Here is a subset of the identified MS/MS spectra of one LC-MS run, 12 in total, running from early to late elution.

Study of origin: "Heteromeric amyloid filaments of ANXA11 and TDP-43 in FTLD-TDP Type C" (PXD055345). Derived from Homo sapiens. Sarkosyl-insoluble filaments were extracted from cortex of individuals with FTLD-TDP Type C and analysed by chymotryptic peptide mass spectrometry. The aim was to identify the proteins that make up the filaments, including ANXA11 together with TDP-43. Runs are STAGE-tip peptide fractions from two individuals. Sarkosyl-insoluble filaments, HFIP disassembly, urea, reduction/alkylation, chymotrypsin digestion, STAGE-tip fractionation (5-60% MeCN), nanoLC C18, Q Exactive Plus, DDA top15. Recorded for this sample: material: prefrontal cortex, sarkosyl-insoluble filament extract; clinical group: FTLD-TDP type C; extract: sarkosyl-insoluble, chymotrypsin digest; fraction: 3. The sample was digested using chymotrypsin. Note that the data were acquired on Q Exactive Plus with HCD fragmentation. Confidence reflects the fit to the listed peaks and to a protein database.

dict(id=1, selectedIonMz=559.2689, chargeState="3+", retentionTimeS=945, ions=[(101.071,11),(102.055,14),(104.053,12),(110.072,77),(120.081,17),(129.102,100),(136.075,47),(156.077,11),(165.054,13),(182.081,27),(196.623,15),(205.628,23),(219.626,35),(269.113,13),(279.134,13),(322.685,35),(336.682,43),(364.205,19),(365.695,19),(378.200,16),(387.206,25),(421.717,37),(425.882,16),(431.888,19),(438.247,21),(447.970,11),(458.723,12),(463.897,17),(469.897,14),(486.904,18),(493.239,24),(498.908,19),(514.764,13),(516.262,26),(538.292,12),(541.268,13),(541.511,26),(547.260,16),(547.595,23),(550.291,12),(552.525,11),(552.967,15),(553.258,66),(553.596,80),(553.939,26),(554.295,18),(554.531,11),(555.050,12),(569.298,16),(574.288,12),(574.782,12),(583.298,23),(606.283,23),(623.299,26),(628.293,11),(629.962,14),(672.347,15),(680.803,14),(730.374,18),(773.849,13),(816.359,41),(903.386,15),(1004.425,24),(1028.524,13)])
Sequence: RPSPPHTSPAHQGGSY
Confidence: 99%
Could also be: n/a
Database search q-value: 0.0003
Marked peaks: 182.081 (y1), 269.113 (y2), 816.359 (y8), 903.386 (y9), 1004.425 (y10), 438.247 (b4), 219.626 (b4++), 672.347 (b6), 336.682 (b6++), 387.206 (b7++), 1028.524 (b10), 514.764 (b10++), 583.298 (b11++), 378.200 (b7-H2O++), 421.717 (b8-H2O++), 574.288 (b11-H2O++), 574.782 (b11-NH3++), 553.258 (precursor-H2O+++), 553.596 (precursor-NH3+++), 101.071 (imm. Q), 110.072 (imm. H), 136.075 (imm. Y)

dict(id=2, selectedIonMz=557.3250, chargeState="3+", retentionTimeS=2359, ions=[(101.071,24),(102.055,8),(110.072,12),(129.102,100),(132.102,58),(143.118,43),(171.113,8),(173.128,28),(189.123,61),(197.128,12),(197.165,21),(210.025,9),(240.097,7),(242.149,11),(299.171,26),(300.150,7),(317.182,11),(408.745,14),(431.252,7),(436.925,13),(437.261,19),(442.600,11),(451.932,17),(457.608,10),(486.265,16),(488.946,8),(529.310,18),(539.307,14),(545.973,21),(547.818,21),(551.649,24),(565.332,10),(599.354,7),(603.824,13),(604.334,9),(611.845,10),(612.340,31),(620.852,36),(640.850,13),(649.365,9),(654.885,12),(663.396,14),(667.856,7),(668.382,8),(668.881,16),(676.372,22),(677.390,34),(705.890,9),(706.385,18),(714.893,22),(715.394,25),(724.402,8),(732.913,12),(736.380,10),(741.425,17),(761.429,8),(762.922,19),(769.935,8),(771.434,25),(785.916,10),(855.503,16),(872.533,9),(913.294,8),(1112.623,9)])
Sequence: KIIRTNEKEQLQGL
Confidence: 99%
Could also be: n/a
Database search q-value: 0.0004
Marked peaks: 132.102 (y1), 189.123 (y2), 317.182 (y3), 714.893 (y12++), 771.434 (y13++), 855.503 (b7), 620.852 (b10++), 677.390 (b11++), 741.425 (b12++), 769.935 (b13++), 171.113 (y2-H2O), 299.171 (y3-H2O), 705.890 (y12-H2O++), 706.385 (y12-NH3++), 762.922 (y13-NH3++), 547.818 (b9-H2O++), 611.845 (b10-H2O++), 612.340 (b10-NH3++), 668.881 (b11-NH3++), 732.913 (b12-NH3++), 761.429 (b13-NH3++), 551.649 (precursor-NH3+++), 242.149 (QL internal), 101.071 (imm. Q), 102.055 (imm. E), 715.394 (y12++ isotope)

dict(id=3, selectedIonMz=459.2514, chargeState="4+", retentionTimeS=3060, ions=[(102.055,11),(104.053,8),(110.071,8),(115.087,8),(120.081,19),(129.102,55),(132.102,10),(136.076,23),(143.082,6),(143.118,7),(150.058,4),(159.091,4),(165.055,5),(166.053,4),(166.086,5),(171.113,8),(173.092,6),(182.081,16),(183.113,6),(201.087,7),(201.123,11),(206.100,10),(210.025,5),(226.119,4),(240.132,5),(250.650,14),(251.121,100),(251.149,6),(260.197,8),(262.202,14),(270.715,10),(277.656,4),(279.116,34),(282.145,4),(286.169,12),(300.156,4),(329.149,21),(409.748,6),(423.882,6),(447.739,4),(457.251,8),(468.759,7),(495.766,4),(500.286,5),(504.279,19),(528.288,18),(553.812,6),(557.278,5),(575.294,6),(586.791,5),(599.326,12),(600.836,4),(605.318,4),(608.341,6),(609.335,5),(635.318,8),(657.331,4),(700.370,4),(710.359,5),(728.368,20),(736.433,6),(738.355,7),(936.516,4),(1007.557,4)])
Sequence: ATRQAAEVAAEKSFNKL
Confidence: 99%
Could also be: n/a
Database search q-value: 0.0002
Marked peaks: 132.102 (y1), 260.197 (y2), 608.341 (y5), 736.433 (y6), 936.516 (y8), 468.759 (y8++), 1007.557 (y9), 504.279 (y9++), 553.812 (y10++), 173.092 (b2), 457.251 (b4), 528.288 (b5), 599.326 (b6), 728.368 (b7), 495.766 (y9-NH3++), 609.335 (y11-H2O++), 710.359 (b7-H2O), 605.318 (b12-NH3++), 700.370 (a7), 282.145 (AEV-H2O internal), 300.156 (AEV internal), 102.055 (imm. E), 120.081 (imm. F)

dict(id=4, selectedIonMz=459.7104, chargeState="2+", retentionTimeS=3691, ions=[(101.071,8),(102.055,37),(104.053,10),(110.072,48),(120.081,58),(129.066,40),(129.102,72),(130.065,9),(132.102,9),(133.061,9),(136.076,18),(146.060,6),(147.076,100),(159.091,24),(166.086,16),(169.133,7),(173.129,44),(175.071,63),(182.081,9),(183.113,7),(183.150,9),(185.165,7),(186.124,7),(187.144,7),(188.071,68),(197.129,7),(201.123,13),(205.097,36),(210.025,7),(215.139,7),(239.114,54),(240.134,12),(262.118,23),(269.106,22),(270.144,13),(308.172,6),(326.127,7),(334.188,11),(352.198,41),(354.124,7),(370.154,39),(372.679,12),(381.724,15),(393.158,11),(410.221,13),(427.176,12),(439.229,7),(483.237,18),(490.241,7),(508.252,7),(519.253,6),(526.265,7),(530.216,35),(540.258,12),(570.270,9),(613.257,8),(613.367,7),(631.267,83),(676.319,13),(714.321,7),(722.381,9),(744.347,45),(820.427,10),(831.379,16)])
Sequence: SSITHMGW
Confidence: 99%
Could also be: n/a
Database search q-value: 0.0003
Marked peaks: 205.097 (y1), 262.118 (y2), 393.158 (y3), 530.216 (y4), 631.267 (y5), 744.347 (y6), 372.679 (y6++), 831.379 (y7), 175.071 (b2), 526.265 (b5), 714.321 (b7), 613.257 (y5-H2O), 270.144 (b3-H2O), 508.252 (b5-H2O), 147.076 (a2), 173.129 (SI-CO internal), 183.113 (SI-H2O internal), 187.144 (IT-CO internal), 197.129 (IT-H2O internal), 201.123 (SI internal), 215.139 (IT internal), 239.114 (TH internal), 269.106 (HM internal), 326.127 (HMG internal), 334.188 (ITH-H2O internal), 352.198 (ITH internal), 370.154 (THM internal), 427.176 (THMG internal), 439.229 (SITH internal), 483.237 (ITHM internal), 104.053 (imm. M), 110.072 (imm. H), 159.091 (imm. W)

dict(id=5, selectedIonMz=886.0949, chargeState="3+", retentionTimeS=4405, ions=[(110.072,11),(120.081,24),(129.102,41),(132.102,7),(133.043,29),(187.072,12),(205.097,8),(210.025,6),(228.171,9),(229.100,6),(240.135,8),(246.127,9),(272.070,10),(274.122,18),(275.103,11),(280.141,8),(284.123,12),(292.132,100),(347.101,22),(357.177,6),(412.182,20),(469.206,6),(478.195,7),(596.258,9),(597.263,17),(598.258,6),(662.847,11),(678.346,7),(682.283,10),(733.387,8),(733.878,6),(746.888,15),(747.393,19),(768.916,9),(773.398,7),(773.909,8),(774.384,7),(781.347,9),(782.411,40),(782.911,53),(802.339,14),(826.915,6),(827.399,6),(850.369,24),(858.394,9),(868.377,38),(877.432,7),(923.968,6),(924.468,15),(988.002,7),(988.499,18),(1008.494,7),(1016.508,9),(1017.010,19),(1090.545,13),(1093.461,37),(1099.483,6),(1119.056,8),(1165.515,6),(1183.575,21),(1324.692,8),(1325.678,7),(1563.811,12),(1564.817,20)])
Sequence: VKEAGLNVTTSHSPAAPGEQGFGEC[+57.0215]L
Confidence: 90%
Could also be: n/a
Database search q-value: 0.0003
Marked peaks: 132.102 (y1), 292.132 (y2), 478.195 (y4), 682.283 (y6), 1093.461 (y10), 228.171 (b2), 1324.692 (b13), 662.847 (b13++), 746.888 (b15++), 1563.811 (b16), 782.411 (b16++), 923.968 (b19++), 988.002 (b20++), 1016.508 (b21++), 274.122 (y2-H2O), 773.398 (b16-H2O++), 240.135 (PAA internal), 284.123 (PGE internal), 347.101 (GEC[+57.0215] internal), 412.182 (PGEQ internal), 469.206 (PGEQG internal), 110.072 (imm. H), 120.081 (imm. F), 133.043 (imm. C(cam)), 747.393 (b15++ isotope), 782.911 (b16++ isotope), 1017.010 (b21++ isotope), 1564.817 (b16 isotope)

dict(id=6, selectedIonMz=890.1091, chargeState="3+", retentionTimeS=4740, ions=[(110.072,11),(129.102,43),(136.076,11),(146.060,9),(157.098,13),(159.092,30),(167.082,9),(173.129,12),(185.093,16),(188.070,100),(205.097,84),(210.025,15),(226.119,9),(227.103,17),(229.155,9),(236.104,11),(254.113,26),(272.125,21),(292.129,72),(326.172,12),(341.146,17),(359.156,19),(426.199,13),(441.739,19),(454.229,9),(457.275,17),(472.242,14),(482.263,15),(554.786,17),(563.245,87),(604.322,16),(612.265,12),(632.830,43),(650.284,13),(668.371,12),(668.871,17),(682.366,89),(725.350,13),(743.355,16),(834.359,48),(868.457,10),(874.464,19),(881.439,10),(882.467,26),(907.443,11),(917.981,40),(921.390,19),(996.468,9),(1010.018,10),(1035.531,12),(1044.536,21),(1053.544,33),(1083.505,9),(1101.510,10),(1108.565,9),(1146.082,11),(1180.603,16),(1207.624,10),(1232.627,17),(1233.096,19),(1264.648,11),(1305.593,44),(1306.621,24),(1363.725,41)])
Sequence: KEAKPGAAEPEVGVPSSLSPSSPSSSW
Confidence: 90%
Could also be: n/a
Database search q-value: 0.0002
Marked peaks: 205.097 (y1), 292.129 (y2), 563.245 (y5), 650.284 (y6), 834.359 (y8), 921.390 (y9), 1305.593 (y13), 457.275 (b4), 882.467 (b9), 441.739 (b9++), 1108.565 (b11), 554.786 (b11++), 1207.624 (b12), 604.322 (b12++), 1264.648 (b13), 632.830 (b13++), 1363.725 (b14), 682.366 (b14++), 874.464 (b18++), 917.981 (b19++), 1010.018 (b21++), 1053.544 (b22++), 1232.627 (b26++), 1044.536 (b22-H2O++), 1180.603 (b25-NH3++), 129.102 (VG-CO internal), 157.098 (VG internal), 167.082 (PS-H2O internal), 185.093 (PS internal), 226.119 (PGA internal), 227.103 (EP internal), 254.113 (AAE-H2O internal), 272.125 (AAE internal), 326.172 (PEV internal), 359.156 (SPSS internal), 426.199 (PGAAE internal), 472.242 (PSSLS internal), 482.263 (PEVGV internal), 159.092 (imm. W)

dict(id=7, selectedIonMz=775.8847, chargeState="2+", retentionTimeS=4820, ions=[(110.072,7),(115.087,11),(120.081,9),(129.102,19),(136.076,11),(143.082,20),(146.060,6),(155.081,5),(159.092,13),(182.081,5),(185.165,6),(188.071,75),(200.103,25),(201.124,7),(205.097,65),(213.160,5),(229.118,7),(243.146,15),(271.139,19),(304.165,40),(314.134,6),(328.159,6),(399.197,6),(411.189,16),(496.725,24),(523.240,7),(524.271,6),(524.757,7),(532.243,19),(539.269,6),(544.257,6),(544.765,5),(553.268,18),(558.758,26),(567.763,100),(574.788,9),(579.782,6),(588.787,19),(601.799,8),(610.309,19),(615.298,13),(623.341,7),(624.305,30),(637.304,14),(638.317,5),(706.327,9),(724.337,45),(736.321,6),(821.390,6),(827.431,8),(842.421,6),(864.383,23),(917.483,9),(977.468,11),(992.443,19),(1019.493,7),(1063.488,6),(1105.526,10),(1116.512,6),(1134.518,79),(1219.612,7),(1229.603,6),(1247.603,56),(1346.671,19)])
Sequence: AAGAGATHSPPTDLVW
Confidence: 99%
Could also be: n/a
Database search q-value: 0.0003
Marked peaks: 205.097 (y1), 304.165 (y2), 827.431 (y7), 143.082 (b2), 200.103 (b3), 271.139 (b4), 328.159 (b5), 399.197 (b6), 637.304 (b8), 724.337 (b9), 821.390 (b10), 1019.493 (b12), 1134.518 (b13), 567.763 (b13++), 1247.603 (b14), 624.305 (b14++), 1346.671 (b15), 706.327 (b9-H2O), 1116.512 (b13-H2O), 558.758 (b13-H2O++), 615.298 (b14-H2O++), 115.087 (a2), 243.146 (a4), 1219.612 (a14), 185.165 (LV-CO internal), 201.124 (DL-CO internal), 213.160 (LV internal), 229.118 (DL internal), 314.134 (PTD internal), 411.189 (PPTD internal), 524.271 (PPTDL internal), 623.341 (PPTDLV internal), 110.072 (imm. H), 159.092 (imm. W)

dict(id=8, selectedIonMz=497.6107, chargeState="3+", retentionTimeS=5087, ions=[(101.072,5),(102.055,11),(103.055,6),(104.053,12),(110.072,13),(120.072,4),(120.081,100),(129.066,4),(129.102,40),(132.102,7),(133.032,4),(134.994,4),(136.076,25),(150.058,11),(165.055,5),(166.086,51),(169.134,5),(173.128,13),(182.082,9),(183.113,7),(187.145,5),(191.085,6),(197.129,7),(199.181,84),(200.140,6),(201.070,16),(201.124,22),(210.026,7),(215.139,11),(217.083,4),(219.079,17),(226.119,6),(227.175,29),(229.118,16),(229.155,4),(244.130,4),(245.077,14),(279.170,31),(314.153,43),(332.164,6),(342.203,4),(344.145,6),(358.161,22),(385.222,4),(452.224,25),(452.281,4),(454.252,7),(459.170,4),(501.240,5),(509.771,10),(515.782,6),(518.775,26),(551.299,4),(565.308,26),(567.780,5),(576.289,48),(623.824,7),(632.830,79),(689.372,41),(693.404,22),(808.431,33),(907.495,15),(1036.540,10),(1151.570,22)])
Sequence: ILIDEVDKIGRGY
Confidence: 99%
Could also be: n/a
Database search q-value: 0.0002
Marked peaks: 182.082 (y1), 452.224 (y4), 565.308 (y5), 693.404 (y6), 808.431 (y7), 907.495 (y8), 454.252 (y8++), 1036.540 (y9), 518.775 (y9++), 1151.570 (y10), 576.289 (y10++), 632.830 (y11++), 689.372 (y12++), 227.175 (b2), 509.771 (y9-H2O++), 567.780 (y10-NH3++), 623.824 (y11-H2O++), 199.181 (a2), 201.124 (ID-CO internal), 217.083 (DE-CO internal), 229.118 (ID internal), 244.130 (DK internal), 245.077 (DE internal), 342.203 (LID internal), 344.145 (DEV internal), 358.161 (IDE internal), 459.170 (DEVD internal), 102.055 (imm. E), 136.076 (imm. Y)

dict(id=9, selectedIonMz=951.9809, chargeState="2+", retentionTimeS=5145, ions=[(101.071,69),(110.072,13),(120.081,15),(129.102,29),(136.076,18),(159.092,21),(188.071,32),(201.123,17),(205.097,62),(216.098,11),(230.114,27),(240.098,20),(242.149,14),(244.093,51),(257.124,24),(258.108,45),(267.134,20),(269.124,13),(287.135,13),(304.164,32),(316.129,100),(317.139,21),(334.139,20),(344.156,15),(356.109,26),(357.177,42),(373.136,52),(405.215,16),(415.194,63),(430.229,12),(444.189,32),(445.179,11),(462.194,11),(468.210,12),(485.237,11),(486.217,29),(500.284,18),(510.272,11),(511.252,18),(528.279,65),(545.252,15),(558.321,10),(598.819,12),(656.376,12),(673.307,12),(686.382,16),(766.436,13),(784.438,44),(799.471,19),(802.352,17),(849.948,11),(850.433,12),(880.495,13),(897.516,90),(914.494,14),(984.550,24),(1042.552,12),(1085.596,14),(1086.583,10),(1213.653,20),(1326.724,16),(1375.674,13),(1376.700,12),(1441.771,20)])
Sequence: ASQQIKQISTQLDQEW
Confidence: 99%
Could also be: n/a
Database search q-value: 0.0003
Marked peaks: 205.097 (y1), 334.139 (y2), 462.194 (y3), 1375.674 (y11), 287.135 (b3), 415.194 (b4), 528.279 (b5), 656.376 (b6), 784.438 (b7), 897.516 (b8), 984.550 (b9), 1085.596 (b10), 1213.653 (b11), 1326.724 (b12), 1441.771 (b13), 316.129 (y2-H2O), 444.189 (y3-H2O), 269.124 (b3-H2O), 510.272 (b5-H2O), 511.252 (b5-NH3), 880.495 (b8-NH3), 598.819 (b11-NH3++), 500.284 (a5), 201.123 (IS internal), 216.098 (SQ internal), 230.114 (TQ internal), 240.098 (QE-H2O internal), 242.149 (QI internal), 244.093 (DQ internal), 257.124 (QQ internal), 258.108 (QE internal), 344.156 (SQQ internal), 357.177 (QLD internal), 373.136 (DQE internal), 430.229 (QIST internal), 485.237 (QLDQ internal), 486.217 (LDQE internal), 101.071 (imm. Q), 159.092 (imm. W)

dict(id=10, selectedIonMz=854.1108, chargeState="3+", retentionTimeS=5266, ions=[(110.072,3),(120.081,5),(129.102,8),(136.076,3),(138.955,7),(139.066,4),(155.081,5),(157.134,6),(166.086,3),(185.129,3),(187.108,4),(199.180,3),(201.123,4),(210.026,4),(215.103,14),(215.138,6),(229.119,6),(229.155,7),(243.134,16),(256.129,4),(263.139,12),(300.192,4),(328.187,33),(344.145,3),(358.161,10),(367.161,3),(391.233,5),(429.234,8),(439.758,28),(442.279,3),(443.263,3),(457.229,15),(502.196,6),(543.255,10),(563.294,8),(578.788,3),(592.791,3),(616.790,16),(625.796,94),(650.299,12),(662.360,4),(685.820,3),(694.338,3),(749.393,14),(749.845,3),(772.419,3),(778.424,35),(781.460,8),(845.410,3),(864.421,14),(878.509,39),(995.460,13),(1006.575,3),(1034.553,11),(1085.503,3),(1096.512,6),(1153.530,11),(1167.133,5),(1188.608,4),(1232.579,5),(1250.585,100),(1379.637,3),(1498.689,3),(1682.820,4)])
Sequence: ALPADGRVVTC[+57.0215]EVDAQPPELGRPL
Confidence: 90%
Could also be: n/a
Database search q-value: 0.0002
Marked peaks: 229.155 (y2), 442.279 (y4), 781.460 (y7), 391.233 (y7++), 878.509 (y8), 439.758 (y8++), 1006.575 (y9), 1188.608 (y22++), 185.129 (b2), 1682.820 (b16), 157.134 (a2)
Probably co-isolated: VDLEPGTMDSVRSGPF [z=2] - 166.086 (y1), 215.103 (b2), 263.139 (y2), 328.187 (b3), 457.229 (b4), 563.294 (y5), 662.360 (y6), 749.393 (y7), 864.421 (y8), 995.460 (y9), 1096.512 (y10), 1153.530 (y11), 1250.585 (y12), 1379.637 (y13)

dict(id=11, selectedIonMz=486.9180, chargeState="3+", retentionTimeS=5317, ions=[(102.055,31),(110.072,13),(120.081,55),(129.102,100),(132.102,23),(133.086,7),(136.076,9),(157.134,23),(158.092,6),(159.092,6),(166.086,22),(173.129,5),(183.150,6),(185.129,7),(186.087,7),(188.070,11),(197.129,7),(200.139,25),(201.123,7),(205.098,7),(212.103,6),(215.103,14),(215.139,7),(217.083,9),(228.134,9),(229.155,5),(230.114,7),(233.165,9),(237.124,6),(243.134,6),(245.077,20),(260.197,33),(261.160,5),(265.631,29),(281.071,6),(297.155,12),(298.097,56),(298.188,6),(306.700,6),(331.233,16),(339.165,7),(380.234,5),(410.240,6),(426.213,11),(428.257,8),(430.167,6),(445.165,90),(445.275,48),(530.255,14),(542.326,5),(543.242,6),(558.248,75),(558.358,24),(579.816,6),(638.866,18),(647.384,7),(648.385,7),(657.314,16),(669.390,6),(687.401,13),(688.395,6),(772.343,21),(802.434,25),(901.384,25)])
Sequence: C[+57.0215]HFIVDELNAKL
Confidence: 99%
Could also be: n/a
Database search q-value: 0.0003
Marked peaks: 132.102 (y1), 260.197 (y2), 331.233 (y3), 445.275 (y4), 558.358 (y5), 687.401 (y6), 802.434 (y7), 298.097 (b2), 445.165 (b3), 558.248 (b4), 657.314 (b5), 772.343 (b6), 901.384 (b7), 428.257 (y4-NH3), 669.390 (y6-H2O), 530.255 (a4), 158.092 (NA-CO internal), 186.087 (NA internal), 200.139 (AK internal), 215.103 (VD internal), 215.139 (EL-CO internal), 217.083 (DE-CO internal), 228.134 (LN internal), 233.165 (FI-CO internal), 243.134 (EL internal), 245.077 (DE internal), 261.160 (FI internal), 102.055 (imm. E), 110.072 (imm. H), 120.081 (imm. F)

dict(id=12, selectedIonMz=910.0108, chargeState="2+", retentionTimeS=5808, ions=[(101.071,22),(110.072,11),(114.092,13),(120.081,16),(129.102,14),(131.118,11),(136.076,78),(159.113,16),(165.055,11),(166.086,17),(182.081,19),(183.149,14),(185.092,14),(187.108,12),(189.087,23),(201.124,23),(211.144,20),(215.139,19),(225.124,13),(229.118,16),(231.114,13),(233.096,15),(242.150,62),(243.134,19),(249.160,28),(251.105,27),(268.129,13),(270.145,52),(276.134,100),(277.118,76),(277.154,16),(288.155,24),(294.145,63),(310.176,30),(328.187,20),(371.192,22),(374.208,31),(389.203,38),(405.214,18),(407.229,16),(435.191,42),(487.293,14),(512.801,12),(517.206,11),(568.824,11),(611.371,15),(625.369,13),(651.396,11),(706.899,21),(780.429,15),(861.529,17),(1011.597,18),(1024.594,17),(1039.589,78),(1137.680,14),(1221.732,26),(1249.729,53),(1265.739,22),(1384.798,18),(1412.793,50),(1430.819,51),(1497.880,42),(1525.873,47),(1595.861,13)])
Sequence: TSVTPVLRGQPIYIQF
Confidence: 99%
Could also be: n/a
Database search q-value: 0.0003
Marked peaks: 166.086 (y1), 294.145 (y2), 407.229 (y3), 780.429 (y6), 1430.819 (y12), 189.087 (b2), 288.155 (b3), 389.203 (b4), 1039.589 (b10), 568.824 (b11++), 1249.729 (b12), 625.369 (b12++), 1412.793 (b13), 706.899 (b13++), 1525.873 (b14), 276.134 (y2-H2O), 277.118 (y2-NH3), 270.145 (b3-H2O), 371.192 (b4-H2O), 1011.597 (a10), 1221.732 (a12), 1384.798 (a13), 1497.880 (a14), 159.113 (SV-CO internal), 183.149 (PI-CO internal), 187.108 (SV internal), 201.124 (VT internal), 211.144 (PI internal), 242.150 (IQ internal), 249.160 (IY-CO internal), 277.154 (IY internal), 374.208 (PIY internal), 405.214 (YIQ internal), 487.293 (PIYI internal), 651.396 (PVLRGQ internal), 101.071 (imm. Q), 120.081 (imm. F), 136.076 (imm. Y)